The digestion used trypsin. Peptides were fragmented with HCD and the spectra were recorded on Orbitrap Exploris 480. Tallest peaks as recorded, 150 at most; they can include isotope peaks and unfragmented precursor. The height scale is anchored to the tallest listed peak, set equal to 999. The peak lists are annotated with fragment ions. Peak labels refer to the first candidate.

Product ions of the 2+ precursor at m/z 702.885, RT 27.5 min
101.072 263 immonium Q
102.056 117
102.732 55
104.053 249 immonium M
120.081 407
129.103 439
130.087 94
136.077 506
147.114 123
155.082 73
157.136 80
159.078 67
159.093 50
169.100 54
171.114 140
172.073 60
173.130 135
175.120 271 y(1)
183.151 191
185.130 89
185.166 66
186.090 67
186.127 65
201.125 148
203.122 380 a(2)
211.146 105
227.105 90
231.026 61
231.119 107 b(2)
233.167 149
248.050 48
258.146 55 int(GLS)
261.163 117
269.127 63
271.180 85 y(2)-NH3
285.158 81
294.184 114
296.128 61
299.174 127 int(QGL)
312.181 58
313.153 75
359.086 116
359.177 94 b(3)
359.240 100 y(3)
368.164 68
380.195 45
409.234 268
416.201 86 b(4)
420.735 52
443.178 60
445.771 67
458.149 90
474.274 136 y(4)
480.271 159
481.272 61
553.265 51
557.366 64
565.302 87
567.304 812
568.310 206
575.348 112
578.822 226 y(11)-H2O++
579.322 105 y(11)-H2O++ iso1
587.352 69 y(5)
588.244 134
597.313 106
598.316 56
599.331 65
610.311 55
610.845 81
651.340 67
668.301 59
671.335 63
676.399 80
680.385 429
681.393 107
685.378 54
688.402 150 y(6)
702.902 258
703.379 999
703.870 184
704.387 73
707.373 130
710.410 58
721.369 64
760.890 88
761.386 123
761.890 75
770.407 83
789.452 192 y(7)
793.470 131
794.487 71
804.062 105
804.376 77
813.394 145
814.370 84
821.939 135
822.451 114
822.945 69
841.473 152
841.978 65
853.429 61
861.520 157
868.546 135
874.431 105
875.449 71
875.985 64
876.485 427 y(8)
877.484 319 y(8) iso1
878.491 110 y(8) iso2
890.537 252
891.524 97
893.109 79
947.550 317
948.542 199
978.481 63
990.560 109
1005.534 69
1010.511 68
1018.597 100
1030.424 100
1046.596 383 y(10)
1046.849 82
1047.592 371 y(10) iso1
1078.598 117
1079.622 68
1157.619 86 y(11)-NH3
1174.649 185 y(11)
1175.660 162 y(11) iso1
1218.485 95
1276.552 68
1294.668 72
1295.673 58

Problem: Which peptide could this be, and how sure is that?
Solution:
- MVQGLSTTIDAIR, probability 0.99
Probably co-isolated: LGNGMDPESEMGPLISAPHR, 3+, precursor 703.34. Ions: 171.114 is b(2), 285.158 is b(3), 312.181 is y(2), 409.234 is y(3), 480.271 is y(4), 567.304 is y(5), 680.385 is y(6), 793.470 is y(7), 947.550 is y(9), 1030.424 is b(10), 1218.485 is b(12), 1294.668 is y(12)